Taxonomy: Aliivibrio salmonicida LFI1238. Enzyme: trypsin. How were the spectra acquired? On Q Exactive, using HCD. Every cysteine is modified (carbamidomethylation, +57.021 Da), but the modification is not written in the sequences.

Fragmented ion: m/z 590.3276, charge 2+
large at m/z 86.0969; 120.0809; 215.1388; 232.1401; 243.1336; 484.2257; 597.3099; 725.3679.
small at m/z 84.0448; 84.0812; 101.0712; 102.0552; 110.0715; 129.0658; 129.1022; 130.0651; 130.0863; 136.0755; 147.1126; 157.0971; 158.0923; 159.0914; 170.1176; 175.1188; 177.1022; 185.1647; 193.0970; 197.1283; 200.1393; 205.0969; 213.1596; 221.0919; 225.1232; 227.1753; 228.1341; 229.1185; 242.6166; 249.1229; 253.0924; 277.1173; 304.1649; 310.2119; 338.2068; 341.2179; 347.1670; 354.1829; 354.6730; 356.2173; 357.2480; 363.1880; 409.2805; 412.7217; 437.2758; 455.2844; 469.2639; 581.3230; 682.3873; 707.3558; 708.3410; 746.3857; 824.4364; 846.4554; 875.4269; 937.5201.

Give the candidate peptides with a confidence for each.
EILVQLHDGR
Est. probability: 99%

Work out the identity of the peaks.
y1: 175.1188
y2: 232.1401
y3: 347.1670
y4: 484.2257
y5: 597.3099
y6: 725.3679
y6++: 363.1880
y7: 824.4364
y7++: 412.7217
y8: 937.5201
y8++: 469.2639
b2: 243.1336
b3: 356.2173
b4: 455.2844
y1-NH3: 158.0923
y6-H2O: 707.3558
y6-NH3: 708.3410
y6-H2O++: 354.1829
y6-NH3++: 354.6730
b2-H2O: 225.1232
b3-H2O: 338.2068
b4-H2O: 437.2758
a1: 102.0552
a2: 215.1388
precursor-H2O++: 581.3230
internal LV-CO: 185.1647
internal VQ-CO: 200.1393
internal LV: 213.1596
internal IL: 227.1753
internal VQ: 228.1341
internal HD: 253.0924
internal LVQ: 341.2179
imm. E-H2O: 84.0448
imm. L/I: 86.0969
imm. Q: 101.0712
imm. H: 110.0715
Probable co-eluting peptide: VGFEGGQM[Oxidation]PLK/2 at m/z 589.80, with y1 147.1126, b2 157.0971, b3 304.1649, y3 357.2480, y7 746.3857, y8 875.4269